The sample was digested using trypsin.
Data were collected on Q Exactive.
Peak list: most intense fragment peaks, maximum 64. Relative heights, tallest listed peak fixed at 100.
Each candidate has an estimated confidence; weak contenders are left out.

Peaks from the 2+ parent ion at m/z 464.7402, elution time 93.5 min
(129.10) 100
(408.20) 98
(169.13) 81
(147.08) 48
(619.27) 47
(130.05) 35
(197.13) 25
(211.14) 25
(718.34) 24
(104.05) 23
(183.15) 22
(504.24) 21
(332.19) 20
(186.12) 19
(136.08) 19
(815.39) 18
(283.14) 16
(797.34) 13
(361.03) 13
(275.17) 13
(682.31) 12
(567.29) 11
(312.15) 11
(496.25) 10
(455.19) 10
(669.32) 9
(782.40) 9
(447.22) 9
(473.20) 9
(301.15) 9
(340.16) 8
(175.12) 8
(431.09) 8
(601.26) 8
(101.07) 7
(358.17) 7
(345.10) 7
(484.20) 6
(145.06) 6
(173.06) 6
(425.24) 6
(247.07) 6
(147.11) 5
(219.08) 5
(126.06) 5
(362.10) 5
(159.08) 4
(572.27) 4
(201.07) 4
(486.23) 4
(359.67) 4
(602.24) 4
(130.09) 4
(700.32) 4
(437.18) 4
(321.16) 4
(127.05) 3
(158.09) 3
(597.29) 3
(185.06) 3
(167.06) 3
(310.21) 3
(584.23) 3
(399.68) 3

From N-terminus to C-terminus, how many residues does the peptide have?
8 residues.

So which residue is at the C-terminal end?
K = lysine.

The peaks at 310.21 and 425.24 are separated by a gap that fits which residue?
Here the gap is 115.03, a match for aspartate (D) with its residue mass of 115.03.

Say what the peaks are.
Imm-Q	101.07
y1-H2O	129.10
y1-NH3	130.09
y1	147.11
a2	169.13
b2	197.13
y2	275.17
b3	310.21
DDN internal	345.10
b4	425.24
y4-H2O	486.23
y4	504.24
y5-H2O	601.26
y5-NH3	602.24
y5	619.27

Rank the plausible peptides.
#1 VPIDDNQK 0.95

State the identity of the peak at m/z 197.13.
m/z 197.13, ion b2, the first 2 residues (VP), charge 1+.

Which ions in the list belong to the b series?
b2, b3 and b4.

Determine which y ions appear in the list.
y1, y2, y4 and y5.